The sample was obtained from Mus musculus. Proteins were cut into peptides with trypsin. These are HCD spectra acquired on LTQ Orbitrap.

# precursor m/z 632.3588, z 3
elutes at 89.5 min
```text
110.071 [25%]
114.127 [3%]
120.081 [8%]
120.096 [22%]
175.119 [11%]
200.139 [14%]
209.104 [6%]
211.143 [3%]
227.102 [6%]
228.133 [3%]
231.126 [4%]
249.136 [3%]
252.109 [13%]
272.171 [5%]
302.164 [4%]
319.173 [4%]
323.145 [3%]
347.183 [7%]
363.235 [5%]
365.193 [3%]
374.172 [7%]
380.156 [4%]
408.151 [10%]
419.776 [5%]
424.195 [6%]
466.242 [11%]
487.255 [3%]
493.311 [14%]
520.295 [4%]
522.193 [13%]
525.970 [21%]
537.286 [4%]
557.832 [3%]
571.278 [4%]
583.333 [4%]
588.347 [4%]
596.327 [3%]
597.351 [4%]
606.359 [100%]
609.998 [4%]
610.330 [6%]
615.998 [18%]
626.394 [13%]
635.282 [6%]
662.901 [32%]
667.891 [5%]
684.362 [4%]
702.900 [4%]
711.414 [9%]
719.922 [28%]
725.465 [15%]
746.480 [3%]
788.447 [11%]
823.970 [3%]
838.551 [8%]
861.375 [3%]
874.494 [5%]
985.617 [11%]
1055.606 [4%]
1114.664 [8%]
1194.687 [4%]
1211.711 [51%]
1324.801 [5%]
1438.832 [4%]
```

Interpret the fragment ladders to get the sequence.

The precursor is at m/z 632.3588, its charge is 3+, and its neutral mass is 1894.055 Da.

y ladder, read from the C-terminal end, beginning with water plus a proton (19.018):
y1 175.119: +156.101 = R
y3 319.173: +144.054 = a mass that would fit G + S
y4 466.242: +147.069 = F
y5 626.394: +160.152 = K(+32.06)
y6 725.465: +99.071 = V
y7 838.551: +113.086 = L/I
y8 985.617: +147.066 = F
y9 1114.664: +129.047 = E
y10 1211.711: +97.047 = P
y11 1324.801: +113.090 = L/I
y12 1438.832: +114.031 = N
Last y ion to whole peptide (MH+): 456.23 = a stretch of undetermined residues

We read the b series from the N-terminus, starting from a proton (1.007):
b2 249.136: +248.129 = a mass that would fit F + T
b? 571.278: +322.142 = a stretch of undetermined residues
b? 684.362: +113.084 = L/I

The complement of y 1438.832 lies 208.10 from b 249.136: a mass that would fit A + H

Sequence with mass gaps: (248.129 Da)(208.10 Da)NLPEFLVK[+32.0564]F(144.054 Da)R. Leu and Ile weigh the same, so both are written L.

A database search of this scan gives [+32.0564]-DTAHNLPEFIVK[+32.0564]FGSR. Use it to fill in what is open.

Gap 248.129 -> [+32.0564]-DT (248.131)
Gap 208.10 -> AH (208.096)
Gap 144.054 -> GS (144.053)
The peptide's calculated mass is 1894.055 Da.

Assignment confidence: 90%
What each peak is: 175.119 is y1 +R | 319.173 is y3 +GS | 466.242 is y4 +F | 626.394 is y5 +K[+32.0564] | 725.465 is y6 +V | 363.235 is y6++ | 838.551 is y7 +I | 419.776 is y7++ | 985.617 is y8 +F | 493.311 is y8++ | 1114.664 is y9 +E | 557.832 is y9++ | 1211.711 is y10 +P | 606.359 is y10++ | 1324.801 is y11 +L | 662.901 is y11++ | 1438.832 is y12 +N | 719.922 is y12++ | 788.447 is y13++ +H | 525.970 is y13+++ | 823.970 is y14++ +A | 874.494 is y15++ +T | 583.333 is y15+++ | 249.136 is b2 +[+32.0564]-DT | 571.278 is b5 +AHN | 684.362 is b6 +L | 1194.687 is y10-NH3 | 597.351 is y10-H2O++ | 711.414 is y12-NH3++ | 231.126 is b2-H2O | 302.164 is b3-H2O | 120.096 is a1 | 200.139 is internal NL-CO | 209.104 is internal AH | 211.143 is internal LP | 227.102 is internal PE | 228.133 is internal NL | 252.109 is internal HN | 323.145 is internal AHN | 365.193 is internal HNL | 374.172 is internal PEF | 424.195 is internal TAHN | 487.255 is internal LPEF | 746.480 is internal PEFIVK[+32.0564] | 110.071 is imm(H) | 120.081 is imm(F)